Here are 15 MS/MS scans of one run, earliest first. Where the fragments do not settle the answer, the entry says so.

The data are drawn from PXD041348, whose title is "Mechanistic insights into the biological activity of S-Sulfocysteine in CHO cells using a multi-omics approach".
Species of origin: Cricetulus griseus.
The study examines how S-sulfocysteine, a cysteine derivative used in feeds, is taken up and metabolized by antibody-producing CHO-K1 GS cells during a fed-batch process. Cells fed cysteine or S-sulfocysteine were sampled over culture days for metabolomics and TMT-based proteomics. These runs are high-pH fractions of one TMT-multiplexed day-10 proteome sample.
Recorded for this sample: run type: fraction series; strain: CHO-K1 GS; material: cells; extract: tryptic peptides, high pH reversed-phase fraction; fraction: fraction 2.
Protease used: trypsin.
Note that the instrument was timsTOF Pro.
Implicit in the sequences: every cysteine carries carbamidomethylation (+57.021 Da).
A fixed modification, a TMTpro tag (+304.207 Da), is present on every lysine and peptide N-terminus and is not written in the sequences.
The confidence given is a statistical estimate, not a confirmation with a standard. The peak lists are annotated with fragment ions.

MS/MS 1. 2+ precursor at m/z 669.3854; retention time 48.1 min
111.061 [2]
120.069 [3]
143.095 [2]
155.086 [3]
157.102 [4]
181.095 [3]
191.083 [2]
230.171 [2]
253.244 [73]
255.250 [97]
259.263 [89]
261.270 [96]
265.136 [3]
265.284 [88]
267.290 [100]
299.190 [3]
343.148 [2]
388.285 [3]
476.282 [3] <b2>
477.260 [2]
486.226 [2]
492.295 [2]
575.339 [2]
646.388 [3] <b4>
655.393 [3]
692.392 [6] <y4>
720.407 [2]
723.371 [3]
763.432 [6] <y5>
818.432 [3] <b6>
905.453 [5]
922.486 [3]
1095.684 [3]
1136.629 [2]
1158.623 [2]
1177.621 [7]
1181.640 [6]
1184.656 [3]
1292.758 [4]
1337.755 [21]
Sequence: GNVAGDS[Dehydrated]K
Est. probability: 0.40

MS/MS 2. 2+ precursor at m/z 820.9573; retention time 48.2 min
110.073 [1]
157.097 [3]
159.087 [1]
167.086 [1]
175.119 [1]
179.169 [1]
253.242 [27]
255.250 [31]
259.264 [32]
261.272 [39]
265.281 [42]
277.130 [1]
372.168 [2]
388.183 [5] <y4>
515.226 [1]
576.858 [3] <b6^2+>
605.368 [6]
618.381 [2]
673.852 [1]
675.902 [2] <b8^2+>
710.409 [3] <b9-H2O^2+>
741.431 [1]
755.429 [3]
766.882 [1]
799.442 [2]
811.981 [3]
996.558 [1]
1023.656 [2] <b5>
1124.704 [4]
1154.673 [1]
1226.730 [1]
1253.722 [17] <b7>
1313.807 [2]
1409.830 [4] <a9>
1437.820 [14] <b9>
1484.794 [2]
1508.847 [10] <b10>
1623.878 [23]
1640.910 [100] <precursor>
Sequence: KAGGTETPSAN
Est. probability: 0.85
Formula: C57[13C]14H119N15[15N]4O24

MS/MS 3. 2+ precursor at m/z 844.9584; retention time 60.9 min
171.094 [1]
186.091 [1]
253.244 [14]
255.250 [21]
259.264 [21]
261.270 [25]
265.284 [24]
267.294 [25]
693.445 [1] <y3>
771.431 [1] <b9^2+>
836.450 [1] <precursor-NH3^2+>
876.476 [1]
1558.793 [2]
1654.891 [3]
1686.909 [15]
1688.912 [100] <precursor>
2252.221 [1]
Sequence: CASSTGQLKE
Est. probability: 0.60

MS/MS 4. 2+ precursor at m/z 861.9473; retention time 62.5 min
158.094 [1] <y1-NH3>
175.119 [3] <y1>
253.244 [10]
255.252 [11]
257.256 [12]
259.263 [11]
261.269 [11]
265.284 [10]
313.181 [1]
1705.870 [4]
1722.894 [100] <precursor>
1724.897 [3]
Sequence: VNTNSELSPSAGSR
Est. probability: 0.60

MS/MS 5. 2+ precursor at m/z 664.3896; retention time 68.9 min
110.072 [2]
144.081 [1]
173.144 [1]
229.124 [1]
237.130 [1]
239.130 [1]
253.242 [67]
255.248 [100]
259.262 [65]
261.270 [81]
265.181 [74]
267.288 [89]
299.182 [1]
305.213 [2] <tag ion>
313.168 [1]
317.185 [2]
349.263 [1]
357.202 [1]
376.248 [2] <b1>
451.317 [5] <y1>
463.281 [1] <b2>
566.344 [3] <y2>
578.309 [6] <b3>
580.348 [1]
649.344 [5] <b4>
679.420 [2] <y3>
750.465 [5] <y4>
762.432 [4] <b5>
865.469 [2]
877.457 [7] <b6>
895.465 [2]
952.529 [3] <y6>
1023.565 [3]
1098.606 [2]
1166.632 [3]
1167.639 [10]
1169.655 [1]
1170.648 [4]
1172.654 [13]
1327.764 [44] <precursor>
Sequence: ASDALDK
Est. probability: 0.85
Formula: C45[13C]14H100N10[15N]4O19

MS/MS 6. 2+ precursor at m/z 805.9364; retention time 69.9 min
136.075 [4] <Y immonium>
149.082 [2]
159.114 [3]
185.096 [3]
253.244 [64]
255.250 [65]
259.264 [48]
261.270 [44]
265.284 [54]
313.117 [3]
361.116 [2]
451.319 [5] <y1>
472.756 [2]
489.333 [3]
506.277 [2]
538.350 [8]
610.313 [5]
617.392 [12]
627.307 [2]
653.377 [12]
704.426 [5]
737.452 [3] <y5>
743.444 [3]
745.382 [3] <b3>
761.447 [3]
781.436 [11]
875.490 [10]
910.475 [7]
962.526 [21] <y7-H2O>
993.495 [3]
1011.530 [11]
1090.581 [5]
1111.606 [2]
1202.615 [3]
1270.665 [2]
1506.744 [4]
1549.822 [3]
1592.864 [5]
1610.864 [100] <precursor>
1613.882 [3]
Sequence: YYNEATGGK
Est. probability: 0.35

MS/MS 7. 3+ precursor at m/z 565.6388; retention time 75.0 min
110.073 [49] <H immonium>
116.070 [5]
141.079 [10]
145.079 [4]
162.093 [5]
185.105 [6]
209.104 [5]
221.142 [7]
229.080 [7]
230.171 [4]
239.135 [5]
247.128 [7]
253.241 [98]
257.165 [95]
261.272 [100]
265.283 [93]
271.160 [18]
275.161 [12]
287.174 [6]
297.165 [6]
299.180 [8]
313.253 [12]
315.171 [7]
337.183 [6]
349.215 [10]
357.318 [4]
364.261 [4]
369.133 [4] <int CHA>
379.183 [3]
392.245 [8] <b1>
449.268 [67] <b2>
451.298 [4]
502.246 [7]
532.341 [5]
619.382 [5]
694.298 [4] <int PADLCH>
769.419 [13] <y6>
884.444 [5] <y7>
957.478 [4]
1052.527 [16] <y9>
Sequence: SGPPPADLCHALR
Est. probability: 0.65

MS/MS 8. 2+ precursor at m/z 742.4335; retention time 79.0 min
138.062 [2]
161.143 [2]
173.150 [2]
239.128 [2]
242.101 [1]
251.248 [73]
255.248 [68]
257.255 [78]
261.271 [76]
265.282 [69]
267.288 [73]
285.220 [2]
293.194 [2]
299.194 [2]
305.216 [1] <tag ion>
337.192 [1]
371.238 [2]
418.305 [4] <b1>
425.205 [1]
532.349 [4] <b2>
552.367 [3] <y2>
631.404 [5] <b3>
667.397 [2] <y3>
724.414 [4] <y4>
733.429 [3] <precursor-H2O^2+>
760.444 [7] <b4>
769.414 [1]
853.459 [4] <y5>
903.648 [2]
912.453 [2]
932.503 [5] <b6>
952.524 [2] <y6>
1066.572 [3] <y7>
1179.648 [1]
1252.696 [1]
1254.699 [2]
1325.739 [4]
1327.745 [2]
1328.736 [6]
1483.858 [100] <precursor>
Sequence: LNVQ[Deamidated]GDTK
Est. probability: 0.90
Formula: C52[13C]14H112N12[15N]4O21

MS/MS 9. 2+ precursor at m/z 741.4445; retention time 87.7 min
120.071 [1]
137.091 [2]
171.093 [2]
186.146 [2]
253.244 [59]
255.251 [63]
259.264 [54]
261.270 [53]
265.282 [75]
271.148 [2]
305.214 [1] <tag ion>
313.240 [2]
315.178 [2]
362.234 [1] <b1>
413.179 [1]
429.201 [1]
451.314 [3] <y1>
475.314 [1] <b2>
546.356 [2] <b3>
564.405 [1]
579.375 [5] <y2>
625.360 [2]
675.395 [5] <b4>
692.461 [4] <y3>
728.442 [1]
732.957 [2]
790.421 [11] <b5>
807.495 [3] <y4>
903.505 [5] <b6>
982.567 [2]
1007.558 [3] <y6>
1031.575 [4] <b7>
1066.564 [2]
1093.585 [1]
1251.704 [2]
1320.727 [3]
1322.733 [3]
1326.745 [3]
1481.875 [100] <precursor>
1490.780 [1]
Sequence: GLAEDIQK
Est. probability: 0.90
Formula: C53[13C]14H114N12[15N]4O20

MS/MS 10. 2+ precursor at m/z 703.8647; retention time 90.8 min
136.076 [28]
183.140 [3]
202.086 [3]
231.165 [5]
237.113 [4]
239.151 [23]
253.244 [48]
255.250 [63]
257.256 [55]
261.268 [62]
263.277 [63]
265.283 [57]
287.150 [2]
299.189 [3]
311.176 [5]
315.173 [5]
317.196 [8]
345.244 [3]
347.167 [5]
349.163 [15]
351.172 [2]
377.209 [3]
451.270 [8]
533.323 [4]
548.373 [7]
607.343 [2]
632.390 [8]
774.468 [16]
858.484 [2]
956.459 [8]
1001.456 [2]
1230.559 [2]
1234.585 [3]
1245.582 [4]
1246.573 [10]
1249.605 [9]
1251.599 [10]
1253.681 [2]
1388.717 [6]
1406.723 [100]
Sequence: unidentified

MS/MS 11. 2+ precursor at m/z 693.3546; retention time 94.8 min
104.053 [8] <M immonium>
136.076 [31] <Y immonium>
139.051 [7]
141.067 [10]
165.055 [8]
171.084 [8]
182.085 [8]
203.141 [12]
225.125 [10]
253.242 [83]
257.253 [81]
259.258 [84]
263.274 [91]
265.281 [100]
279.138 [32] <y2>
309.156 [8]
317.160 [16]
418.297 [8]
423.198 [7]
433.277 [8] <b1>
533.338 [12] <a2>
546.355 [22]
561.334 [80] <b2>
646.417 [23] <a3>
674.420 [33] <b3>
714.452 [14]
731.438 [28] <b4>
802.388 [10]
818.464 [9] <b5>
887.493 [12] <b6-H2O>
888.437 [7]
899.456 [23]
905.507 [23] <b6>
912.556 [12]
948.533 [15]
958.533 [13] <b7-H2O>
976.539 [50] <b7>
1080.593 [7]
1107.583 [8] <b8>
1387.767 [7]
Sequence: QQIGSSAMPY
Est. probability: 0.99
Formula: C54[13C]7H97N13[15N]2O19S

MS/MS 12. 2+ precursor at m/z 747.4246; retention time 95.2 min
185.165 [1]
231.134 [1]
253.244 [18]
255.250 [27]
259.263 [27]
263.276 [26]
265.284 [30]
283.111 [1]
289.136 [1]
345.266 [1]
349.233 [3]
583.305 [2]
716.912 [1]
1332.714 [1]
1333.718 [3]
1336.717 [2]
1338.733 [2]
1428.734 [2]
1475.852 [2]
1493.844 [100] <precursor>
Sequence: SEVASSLVLER
Est. probability: 0.60

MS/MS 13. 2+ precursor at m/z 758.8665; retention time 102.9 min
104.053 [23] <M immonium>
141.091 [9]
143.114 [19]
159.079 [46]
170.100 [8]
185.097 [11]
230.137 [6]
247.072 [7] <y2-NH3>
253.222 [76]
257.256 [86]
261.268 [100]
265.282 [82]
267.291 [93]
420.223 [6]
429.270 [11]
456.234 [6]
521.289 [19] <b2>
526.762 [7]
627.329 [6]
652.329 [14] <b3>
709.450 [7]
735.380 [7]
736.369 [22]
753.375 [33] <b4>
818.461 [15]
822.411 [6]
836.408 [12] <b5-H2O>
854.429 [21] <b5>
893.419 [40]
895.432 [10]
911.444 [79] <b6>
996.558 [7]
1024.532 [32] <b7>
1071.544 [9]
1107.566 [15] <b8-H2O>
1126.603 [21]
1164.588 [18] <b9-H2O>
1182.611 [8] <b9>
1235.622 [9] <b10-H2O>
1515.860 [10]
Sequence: DTMTTGLTGAMN
Est. probability: 0.99
Formula: C55[13C]7H106N14[15N]2O23S2

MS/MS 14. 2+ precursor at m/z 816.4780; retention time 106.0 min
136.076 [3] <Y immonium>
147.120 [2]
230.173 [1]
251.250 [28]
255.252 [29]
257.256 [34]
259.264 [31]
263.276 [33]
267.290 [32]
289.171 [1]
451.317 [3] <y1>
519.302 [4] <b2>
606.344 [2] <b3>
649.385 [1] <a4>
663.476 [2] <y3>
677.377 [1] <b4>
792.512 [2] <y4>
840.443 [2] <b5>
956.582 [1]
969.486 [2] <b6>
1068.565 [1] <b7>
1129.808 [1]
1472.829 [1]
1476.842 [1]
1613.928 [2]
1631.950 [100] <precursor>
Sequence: VDSAYEVIK
Est. probability: 0.90
Formula: C62[13C]14H124N12[15N]4O22

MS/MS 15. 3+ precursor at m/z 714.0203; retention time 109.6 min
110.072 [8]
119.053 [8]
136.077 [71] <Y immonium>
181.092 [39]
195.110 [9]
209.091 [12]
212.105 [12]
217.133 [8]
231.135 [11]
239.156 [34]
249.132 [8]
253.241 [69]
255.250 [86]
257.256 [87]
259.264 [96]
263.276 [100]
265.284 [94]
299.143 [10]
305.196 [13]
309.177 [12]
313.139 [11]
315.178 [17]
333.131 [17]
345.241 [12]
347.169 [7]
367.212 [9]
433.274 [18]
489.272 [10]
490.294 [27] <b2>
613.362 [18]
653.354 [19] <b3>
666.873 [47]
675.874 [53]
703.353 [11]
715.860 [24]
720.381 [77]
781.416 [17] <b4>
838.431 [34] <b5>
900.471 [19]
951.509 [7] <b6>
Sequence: GQYQGLSQDPNSLSNLD
Est. probability: 0.65